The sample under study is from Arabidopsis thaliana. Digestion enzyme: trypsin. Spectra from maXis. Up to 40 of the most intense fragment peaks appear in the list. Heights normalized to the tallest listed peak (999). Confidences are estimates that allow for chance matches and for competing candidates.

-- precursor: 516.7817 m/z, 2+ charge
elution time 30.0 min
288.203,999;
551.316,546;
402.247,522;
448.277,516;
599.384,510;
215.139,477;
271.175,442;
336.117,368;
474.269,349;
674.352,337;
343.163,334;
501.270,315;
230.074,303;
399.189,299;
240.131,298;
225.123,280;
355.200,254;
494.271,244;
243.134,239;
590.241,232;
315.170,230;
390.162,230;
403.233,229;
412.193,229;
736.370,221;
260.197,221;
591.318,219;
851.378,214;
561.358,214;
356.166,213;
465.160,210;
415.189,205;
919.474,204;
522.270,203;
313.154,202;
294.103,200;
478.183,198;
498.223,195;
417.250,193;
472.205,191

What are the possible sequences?
IENDLSTLK (0.99)

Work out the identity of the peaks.
a2 (215.139), b2-H2O (225.123), b2 (243.134), y2 (260.197), y4 (448.277), b4 (472.205), y5 (561.358), y8 (919.474)

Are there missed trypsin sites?
No site was missed.

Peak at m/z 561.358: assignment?
m/z 561.358 is due to y5, that is, the last 5 residues (LSTLK), charge 1+.